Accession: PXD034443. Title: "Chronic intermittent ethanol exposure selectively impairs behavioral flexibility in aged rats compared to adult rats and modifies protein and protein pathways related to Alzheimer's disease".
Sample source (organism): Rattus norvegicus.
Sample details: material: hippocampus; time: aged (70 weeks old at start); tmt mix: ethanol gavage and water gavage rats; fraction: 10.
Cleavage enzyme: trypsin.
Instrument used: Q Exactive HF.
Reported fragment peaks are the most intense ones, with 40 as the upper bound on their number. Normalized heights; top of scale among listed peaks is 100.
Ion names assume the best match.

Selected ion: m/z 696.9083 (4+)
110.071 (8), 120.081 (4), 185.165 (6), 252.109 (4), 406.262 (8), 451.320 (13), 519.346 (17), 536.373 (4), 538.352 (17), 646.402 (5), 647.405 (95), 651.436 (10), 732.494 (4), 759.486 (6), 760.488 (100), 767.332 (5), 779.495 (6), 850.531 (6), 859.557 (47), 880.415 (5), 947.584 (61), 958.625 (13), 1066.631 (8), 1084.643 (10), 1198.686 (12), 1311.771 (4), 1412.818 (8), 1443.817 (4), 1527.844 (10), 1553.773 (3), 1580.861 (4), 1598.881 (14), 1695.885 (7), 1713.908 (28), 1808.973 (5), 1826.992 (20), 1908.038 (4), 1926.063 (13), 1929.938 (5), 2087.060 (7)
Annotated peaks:
y1	451.320
y2	538.352
y3	651.436
y4	779.495
y5	850.531
y6	947.584
y7	1084.643
y8	1198.686
y9	1311.771
y10	1412.818
y11	1527.844
y12	1598.881
y13	1713.908
y14	1826.992
y15	1926.063
b1	406.262
b2	519.346
b3	647.405
b4	760.488
b5	859.557
b6	958.625
y7-H2O	1066.631
y12-H2O	1580.861
y13-H2O	1695.885
y14-H2O	1808.973
y15-H2O	1908.038
a4	732.494
internal-NH	252.109
Imm-H	110.071
Peptide: [TMTpro]-TLQLVVLDADTINHPAQLSK[TMTpro]
Chance of being right: 99%
Competing matches: none found
Chemical formula: C112[13C]14H212N28[15N]4O37 | Monoisotopic mass: 2783.6042 Da | Mass error: -0.0 ppm | Share of listed intensity explained: 91% | Order not fixed by the main ion series: none